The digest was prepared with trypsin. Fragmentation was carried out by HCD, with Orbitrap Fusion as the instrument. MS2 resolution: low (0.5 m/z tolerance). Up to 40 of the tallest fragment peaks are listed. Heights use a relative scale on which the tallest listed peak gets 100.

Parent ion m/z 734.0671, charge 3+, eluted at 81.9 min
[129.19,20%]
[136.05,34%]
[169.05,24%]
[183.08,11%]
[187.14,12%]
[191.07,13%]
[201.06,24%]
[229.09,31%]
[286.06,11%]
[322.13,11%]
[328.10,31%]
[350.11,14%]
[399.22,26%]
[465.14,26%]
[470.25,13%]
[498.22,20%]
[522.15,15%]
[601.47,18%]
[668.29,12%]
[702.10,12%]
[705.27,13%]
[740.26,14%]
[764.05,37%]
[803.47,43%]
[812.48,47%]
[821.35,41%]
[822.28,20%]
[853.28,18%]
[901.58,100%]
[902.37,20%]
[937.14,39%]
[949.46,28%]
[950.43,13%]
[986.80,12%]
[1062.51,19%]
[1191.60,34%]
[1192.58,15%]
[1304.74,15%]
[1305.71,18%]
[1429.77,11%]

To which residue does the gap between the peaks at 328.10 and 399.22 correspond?
The two peaks differ by 71.12; this matches alanine (A), residue mass 71.04.

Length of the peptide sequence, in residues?
Residue count: 20.

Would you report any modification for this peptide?
No modification to report.

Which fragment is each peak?
m/z 522.15: y4
m/z 821.35: y7 +SPD
m/z 949.46: y8 +K
m/z 1062.51: y9 +I
m/z 1191.60: y10 +E
m/z 1304.74: y11 +I
m/z 803.47: y14 2+ +SDV
m/z 853.28: y15 2+ +V
m/z 901.58: y16 2+ +P
m/z 601.47: y16 3+
m/z 937.14: y17 2+ +A
m/z 986.80: y18 2+ +V
m/z 229.09: b2 +LD
m/z 328.10: b3 +V
m/z 399.22: b4 +A
m/z 201.06: a2
m/z 822.28: y7 13C
m/z 950.43: y8 13C
m/z 1192.58: y10 13C

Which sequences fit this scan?
LDVAPVSDVIEIKSPDTFVR [firm]